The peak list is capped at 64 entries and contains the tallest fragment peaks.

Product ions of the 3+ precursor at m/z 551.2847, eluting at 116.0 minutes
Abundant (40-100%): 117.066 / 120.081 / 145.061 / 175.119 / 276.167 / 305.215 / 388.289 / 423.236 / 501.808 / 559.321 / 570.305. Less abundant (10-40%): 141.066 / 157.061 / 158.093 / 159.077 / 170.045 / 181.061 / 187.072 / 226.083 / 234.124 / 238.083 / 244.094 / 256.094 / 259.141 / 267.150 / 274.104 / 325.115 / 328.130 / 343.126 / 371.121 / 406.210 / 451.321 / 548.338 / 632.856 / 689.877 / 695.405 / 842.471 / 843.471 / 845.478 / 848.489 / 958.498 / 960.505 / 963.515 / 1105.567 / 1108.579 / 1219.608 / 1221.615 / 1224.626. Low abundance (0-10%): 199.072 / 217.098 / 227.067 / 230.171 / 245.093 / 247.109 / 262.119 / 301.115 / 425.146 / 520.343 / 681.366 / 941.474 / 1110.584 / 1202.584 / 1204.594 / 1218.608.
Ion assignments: immonium F 120.08, y4 570.31, y3 423.24, y1 175.12, whole tag 305.22, y5++ 501.81, b2 145.06, y6++ 559.32, y2 276.17, a2 117.07, y7++ 632.86, int GE 187.07, b3 274.10, y8++ 689.88, y2-NH3 259.14, int EN-H2O 226.08, int DK(tmtpro) 548.34, b3-H2O 256.09, int GE-CO 159.08, y1-NH3 158.09, int FDK(tmtpro) 695.41, int NF-CO 234.12, int FDK(tmtpro)F 842.47, int EN 244.09, y3-NH3 406.21, b4-NH3 371.12, int NF 262.12, int GEN 301.12, int DK(tmtpro)-CO 520.34, y8-NH3++ 681.37
Best match: SGENFDK(tmtpro)FFTR, probability 99%
Mods: a TMTpro tag on K7
Calculated mass: 1650.8327 Da
Precursor mass error: -0.2 ppm
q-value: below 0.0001
Species: Mus musculus
Measured neutral mass: 1650.832 Da
Residues the ladder does not order: S1-G2

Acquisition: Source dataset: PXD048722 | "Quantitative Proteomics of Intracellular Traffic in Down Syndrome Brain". The origin of the sample is Mus musculus. The sample: strain: Ts65Dn x B6C3F1 offspring; material: cerebral cortex synaptic fraction; extract: Triton-insoluble synaptic fraction. Digestion protease: trypsin. The measurements were made on Orbitrap Fusion.